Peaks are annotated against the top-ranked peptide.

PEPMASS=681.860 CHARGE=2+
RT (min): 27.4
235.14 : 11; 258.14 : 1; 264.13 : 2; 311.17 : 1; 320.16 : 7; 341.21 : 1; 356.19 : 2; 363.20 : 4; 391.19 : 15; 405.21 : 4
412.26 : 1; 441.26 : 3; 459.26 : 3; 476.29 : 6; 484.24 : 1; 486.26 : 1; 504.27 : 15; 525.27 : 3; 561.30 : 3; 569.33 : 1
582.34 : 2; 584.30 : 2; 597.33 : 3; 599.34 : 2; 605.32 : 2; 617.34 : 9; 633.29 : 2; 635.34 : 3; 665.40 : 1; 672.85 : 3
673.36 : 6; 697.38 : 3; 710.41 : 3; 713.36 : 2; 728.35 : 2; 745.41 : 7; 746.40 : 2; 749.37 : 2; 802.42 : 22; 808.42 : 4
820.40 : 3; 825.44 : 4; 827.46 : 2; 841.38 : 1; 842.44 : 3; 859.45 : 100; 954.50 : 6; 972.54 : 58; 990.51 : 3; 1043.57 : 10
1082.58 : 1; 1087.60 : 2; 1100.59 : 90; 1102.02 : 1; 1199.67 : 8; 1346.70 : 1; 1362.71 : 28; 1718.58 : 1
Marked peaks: 504.27 -> y4, 617.34 -> y5, 745.41 -> y6, 802.42 -> y7, 859.45 -> y8, 1043.57 -> y10, 1100.59 -> y11, 1199.67 -> y12, 320.16 -> b3, 391.19 -> b4, 561.30 -> b6, 972.54 -> b10, 258.14 -> y2-H2O, 599.34 -> y5-H2O, 954.50 -> y9-H2O, 1082.58 -> y11-H2O, 486.26 -> b5-H2O, 842.44 -> b9-NH3, 235.14 -> a2, 363.20 -> a4, 672.85 -> p-H2O^2+, 673.36 -> p-NH3^2+, 1362.71 -> p, 341.21 -> internal-VGAI, 356.19 -> internal-IGGQ, 412.26 -> internal-GQLI
Possible identities:
#1 YVGAIGGQLIDEK: confident
Elemental formula: C61H99N15O20
Theoretical neutral mass: 1361.7191 Da
Intensity explained: 85%
Measured neutral mass: 1361.705 Da

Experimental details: Derived from Periconia digitata. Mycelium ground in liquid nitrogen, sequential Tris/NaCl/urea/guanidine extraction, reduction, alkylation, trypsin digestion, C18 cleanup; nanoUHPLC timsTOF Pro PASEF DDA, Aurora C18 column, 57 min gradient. Sample details: strain: Y3 (CNCM I-4278); material: mycelium. The enzyme used for digestion was trypsin. Mass spectrometer: timsTOF Pro.